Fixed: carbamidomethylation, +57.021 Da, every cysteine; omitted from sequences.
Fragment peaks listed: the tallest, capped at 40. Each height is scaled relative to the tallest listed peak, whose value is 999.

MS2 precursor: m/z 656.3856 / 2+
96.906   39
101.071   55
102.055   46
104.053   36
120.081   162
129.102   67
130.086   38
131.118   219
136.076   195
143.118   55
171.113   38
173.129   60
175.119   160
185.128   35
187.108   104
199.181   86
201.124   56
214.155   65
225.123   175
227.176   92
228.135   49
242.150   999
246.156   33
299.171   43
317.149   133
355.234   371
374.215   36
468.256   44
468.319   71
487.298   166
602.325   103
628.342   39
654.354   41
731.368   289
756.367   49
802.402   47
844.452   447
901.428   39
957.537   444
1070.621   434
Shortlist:
- IQILLEDIQAR (confidence 99%)
PTMs: none; Elemental formula: C58H102N16O18; Theoretical neutral mass: 1310.7558 Da; Precursor mass error: +0.6 ppm; Matched intensity: 72%; Bond coverage: 9 of 10; Neutral mass: 1310.757 Da; Order not fixed by the main ion series: I1-Q2
Matched peaks: [(175.119, "y1"), (246.156, "y2"), (374.215, "y3"), (487.298, "y4"), (602.325, "y5"), (731.368, "y6"), (844.452, "y7"), (957.537, "y8"), (1070.621, "y9"), (242.150, "b2"), (355.234, "b3"), (468.319, "b4"), (225.123, "b2-17"), (214.155, "a2"), (199.181, "int IL-28"), (227.176, "int IL"), (101.071, "imm(Q)"), (102.055, "imm(E)")]

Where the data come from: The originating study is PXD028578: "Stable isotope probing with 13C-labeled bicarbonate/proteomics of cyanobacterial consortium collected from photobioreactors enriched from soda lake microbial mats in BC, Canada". Sampled organism(s): Phormidium sp. OSCR. Sample conditions: material: cell pellet; treatment: 13C-bicarbonate (2% 13C); setting: stirred photobioreactor, 16:8 h light:dark. Enzymatic digestion was performed using trypsin. Instrument: Q Exactive; fragmentation: HCD.